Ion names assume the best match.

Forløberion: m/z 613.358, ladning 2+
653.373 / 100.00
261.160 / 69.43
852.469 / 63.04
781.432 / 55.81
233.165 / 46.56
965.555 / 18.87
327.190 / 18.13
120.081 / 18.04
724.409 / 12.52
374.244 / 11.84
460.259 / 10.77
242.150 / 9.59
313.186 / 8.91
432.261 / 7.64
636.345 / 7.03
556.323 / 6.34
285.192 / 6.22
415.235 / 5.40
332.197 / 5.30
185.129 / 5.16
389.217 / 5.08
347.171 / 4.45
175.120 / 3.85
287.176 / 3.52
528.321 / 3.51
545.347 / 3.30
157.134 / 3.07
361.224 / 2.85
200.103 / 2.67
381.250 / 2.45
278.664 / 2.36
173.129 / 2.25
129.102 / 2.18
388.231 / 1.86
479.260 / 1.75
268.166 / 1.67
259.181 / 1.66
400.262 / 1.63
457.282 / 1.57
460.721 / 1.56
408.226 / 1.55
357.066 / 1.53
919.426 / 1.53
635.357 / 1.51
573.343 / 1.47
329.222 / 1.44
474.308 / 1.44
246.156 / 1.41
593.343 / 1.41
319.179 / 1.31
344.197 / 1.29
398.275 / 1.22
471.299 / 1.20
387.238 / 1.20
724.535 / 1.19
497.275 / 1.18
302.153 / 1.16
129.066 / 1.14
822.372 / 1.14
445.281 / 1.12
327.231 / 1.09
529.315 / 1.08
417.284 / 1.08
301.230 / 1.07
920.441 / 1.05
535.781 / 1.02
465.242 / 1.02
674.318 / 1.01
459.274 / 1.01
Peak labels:
- 175.120: y(1) +R
- 246.156: y(2) +A
- 388.231: y(4) +AA
- 556.323: y(6) +PA
- 278.664: y(6)²⁺
- 653.373: y(7) +P
- 327.190: y(7)²⁺
- 724.409: y(8) +A
- 781.432: y(9) +G
- 852.469: y(10) +A
- 965.555: y(11) +I
- 261.160: b(2) +LF
- 374.244: b(3) +I
- 445.281: b(4) +A
- 573.343: b(6) +GA
- 636.345: y(7)-NH3
- 233.165: a(2)
- 417.284: a(4)
- 545.347: a(6)
- 129.066: internal AG
- 157.134: internal IA-CO
- 185.129: internal IA
- 200.103: internal AGA
- 242.150: internal IAG
- 313.186: internal IAGA
- 332.197: internal FIA
- 389.217: internal FIAG
- 408.226: internal PPAAA
- 479.260: internal PPAAAA
- 120.081: Imm-F
Best candidate: LFIAGAPPAAAAR - very high, 99%
Modifications: none
Molecular formula: C57H92N16O14
Explained intensity: 85%
Species: Burkholderia thailandensis
Order not fixed by the main ion series: L1-F2, P8-A9

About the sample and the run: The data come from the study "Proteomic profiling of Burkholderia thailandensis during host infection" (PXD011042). Organisms in this study: Homo sapiens and Burkholderia thailandensis. Sample conditions: extract: total lysate (input); fraction: gel band 9. Digestion: trypsin. The spectra were recorded on Q Exactive.